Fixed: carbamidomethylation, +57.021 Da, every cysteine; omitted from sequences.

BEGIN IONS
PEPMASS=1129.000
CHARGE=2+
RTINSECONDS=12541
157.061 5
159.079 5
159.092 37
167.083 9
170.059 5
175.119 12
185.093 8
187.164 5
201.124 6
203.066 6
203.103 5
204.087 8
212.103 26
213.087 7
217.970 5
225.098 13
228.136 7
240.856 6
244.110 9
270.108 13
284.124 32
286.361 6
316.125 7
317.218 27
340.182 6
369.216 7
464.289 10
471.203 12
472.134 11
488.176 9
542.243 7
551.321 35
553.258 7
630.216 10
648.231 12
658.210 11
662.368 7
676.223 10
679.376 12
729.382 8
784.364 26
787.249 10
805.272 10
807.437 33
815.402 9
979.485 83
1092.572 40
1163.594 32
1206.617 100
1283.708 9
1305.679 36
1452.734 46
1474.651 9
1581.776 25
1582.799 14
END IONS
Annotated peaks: y3 = 317.218 | y4 = 464.289 | y5 = 551.321 | y6 = 679.376 | y7 = 807.437 | y9 = 979.485 | y10 = 1092.572 | y11 = 1206.617 | y12 = 1305.679 | y13 = 1452.734 | y14 = 1581.776 | b2 = 203.066 | b6 = 676.223 | b7 = 805.272 | b5-18 = 472.134 | b6-18 = 658.210 | b7-18 = 787.249 | a6 = 648.231 | internal NL = 228.136 | internal GW = 244.110 | internal DGWE = 488.176 | immonium W = 159.092
Assignment: SDDDGWEFVNLGDQQSFGIK
Assignment confidence: 0.90
Runners-up: none close
Modified residues: none
Chemical formula: C99H141N25O36
Calculated monoisotopic mass: 2255.9971 Da
Matched intensity: 63%
Protein match: Importin-5 (IPO5, O00410)
Residues the ladder does not order: S1-D2, D3-W6, G12-D13, G18-K20

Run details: Material from Homo sapiens was analysed. Fragmentation type: HCD.